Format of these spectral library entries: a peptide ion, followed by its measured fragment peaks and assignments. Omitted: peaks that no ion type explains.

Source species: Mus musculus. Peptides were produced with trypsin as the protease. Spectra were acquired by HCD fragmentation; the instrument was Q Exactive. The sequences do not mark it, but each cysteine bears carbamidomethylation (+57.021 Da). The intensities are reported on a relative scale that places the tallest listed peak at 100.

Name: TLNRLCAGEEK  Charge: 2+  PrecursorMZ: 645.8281
pic 102.056 / 8 imm. E
pic 129.103 / 100 y1-H2O
pic 130.087 / 44 y1-NH3
pic 147.113 / 86 y1
pic 187.145 / 49 a2
pic 215.139 / 9 b2
pic 258.145 / 45 y2-H2O
pic 276.157 / 57 y2
pic 462.222 / 6 y4
pic 485.287 / 7 b4
pic 533.258 / 11 y5
pic 598.370 / 9 b5
pic 693.286 / 6 y6
pic 758.403 / 17 b6
pic 829.435 / 10 b7
pic 987.502 / 18 a9
pic 1015.497 / 67 b9
pic 1076.507 / 12 y9
pic 1116.543 / 10 a10
pic 1144.546 / 43 b10
Certainty: confident, 99%

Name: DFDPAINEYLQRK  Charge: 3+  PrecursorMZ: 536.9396
pic 120.081 / 47 imm. F
pic 129.103 / 4 y1-H2O
pic 130.086 / 2 y1-NH3
pic 136.076 / 4 imm. Y
pic 141.103 / 9 int PA-CO
pic 147.113 / 4 y1
pic 169.097 / 17 int PA
pic 185.092 / 5 int DP-CO
pic 213.087 / 6 int DP
pic 235.108 / 100 a2
pic 245.093 / 5 b2-H2O
pic 263.103 / 20 b2
pic 282.182 / 4 int PAI
pic 284.124 / 18 int DPA
pic 303.214 / 3 y2
pic 378.130 / 5 b3
pic 396.224 / 2 int PAIN
pic 397.209 / 3 int DPAI
pic 411.232 / 7 y10 3+
pic 431.274 / 5 y3
pic 475.759 / 4 y7 2+
pic 525.267 / 3 int PAINE
pic 532.299 / 9 y8 2+
pic 544.359 / 7 y4
pic 567.818 / 9 y9 2+
pic 607.342 / 2 y10-H2O 2+
pic 607.833 / 6 y10-NH3 2+
pic 616.344 / 62 y10 2+
pic 664.850 / 2 y11-H2O 2+
pic 665.347 / 3 y11-NH3 2+
pic 673.857 / 17 y11 2+
pic 707.421 / 11 y5
pic 836.464 / 7 y6
pic 933.482 / 4 y7-NH3
pic 950.507 / 27 y7
pic 1046.563 / 2 y8-NH3
pic 1063.592 / 10 y8
pic 1134.627 / 6 y9
Certainty: confident, 99%

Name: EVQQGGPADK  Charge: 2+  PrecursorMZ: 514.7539
pic 72.082 / 11 imm. V
pic 84.045 / 32 imm. E-H2O
pic 84.082 / 6 imm. K-NH3
pic 101.072 / 68 imm. Q
pic 102.056 / 6 a1
pic 129.103 / 12 y1-H2O
pic 130.087 / 7 y1-NH3
pic 147.113 / 19 y1
pic 201.124 / 78 a2
pic 211.108 / 33 b2-H2O
pic 212.103 / 5 int GGP
pic 226.119 / 4 int GPA
pic 228.135 / 11 int VQ
pic 229.118 / 13 b2
pic 244.129 / 4 y5 2+
pic 257.125 / 16 int QQ
pic 262.140 / 29 y2
pic 284.124 / 6 int PAD
pic 327.664 / 4 y7-H2O 2+
pic 333.178 / 5 y3
pic 339.167 / 47 b3-H2O
pic 341.145 / 3 int GPAD
pic 356.194 / 9 int VQQ
pic 357.176 / 6 b3
pic 391.694 / 62 y8-H2O 2+
pic 400.699 / 8 y8 2+
pic 412.221 / 3 y4-H2O
pic 430.231 / 27 y4
pic 467.227 / 5 b4-H2O
pic 487.251 / 25 y5
pic 524.247 / 7 b5-H2O
pic 544.274 / 100 y6
pic 654.321 / 10 y7-H2O
pic 655.306 / 41 y7-NH3
pic 672.332 / 38 y7
pic 782.379 / 7 y8-H2O
pic 783.365 / 32 y8-NH3
pic 800.391 / 21 y8
Certainty: confident, 99%